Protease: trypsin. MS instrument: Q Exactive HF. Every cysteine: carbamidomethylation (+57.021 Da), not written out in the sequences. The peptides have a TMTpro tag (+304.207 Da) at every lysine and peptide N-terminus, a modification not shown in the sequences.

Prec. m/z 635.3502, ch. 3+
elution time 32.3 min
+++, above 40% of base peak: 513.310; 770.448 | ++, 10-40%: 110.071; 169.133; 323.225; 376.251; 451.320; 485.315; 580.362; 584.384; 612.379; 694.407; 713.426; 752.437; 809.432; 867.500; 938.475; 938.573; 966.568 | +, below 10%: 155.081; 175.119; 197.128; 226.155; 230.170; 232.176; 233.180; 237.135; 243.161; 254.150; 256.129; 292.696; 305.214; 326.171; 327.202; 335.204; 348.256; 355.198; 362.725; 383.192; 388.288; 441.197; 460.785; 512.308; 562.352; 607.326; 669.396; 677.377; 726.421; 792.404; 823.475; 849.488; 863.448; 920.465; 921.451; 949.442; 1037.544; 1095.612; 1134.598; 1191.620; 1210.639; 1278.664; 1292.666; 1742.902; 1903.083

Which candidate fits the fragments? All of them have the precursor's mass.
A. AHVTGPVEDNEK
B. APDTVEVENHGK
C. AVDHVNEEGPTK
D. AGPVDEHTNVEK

A

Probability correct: 99%
Assigned peaks: 110.071 is immonium H, 155.081 is GP internal, 169.133 is PV-CO internal, 197.128 is PV internal, 237.135 is HV internal, 254.150 is GPV internal, 256.129 is TGP internal, 305.214 is intact tag, 326.171 is PVE internal, 348.256 is a1, 355.198 is VTGP internal, 376.251 is b1, 383.192 is GPVE internal, 441.197 is PVED internal, 451.320 is y1, 485.315 is a2, 513.310 is b2, 562.352 is y2-H2O, 580.362 is y2, 584.384 is a3, 612.379 is b3, 677.377 is y3-NH3, 694.407 is y3, 713.426 is b4, 752.437 is b5-H2O, 770.448 is b5, 792.404 is y4-NH3, 809.432 is y4, 849.488 is b6-H2O, 867.500 is b6, 920.465 is y5-H2O, 921.451 is y5-NH3, 938.475 is y5, 938.573 is a7, 966.568 is b7, 1037.544 is y6, 1095.612 is b8, 1134.598 is y7, 1191.620 is y8, 1210.639 is b9, 1292.666 is y9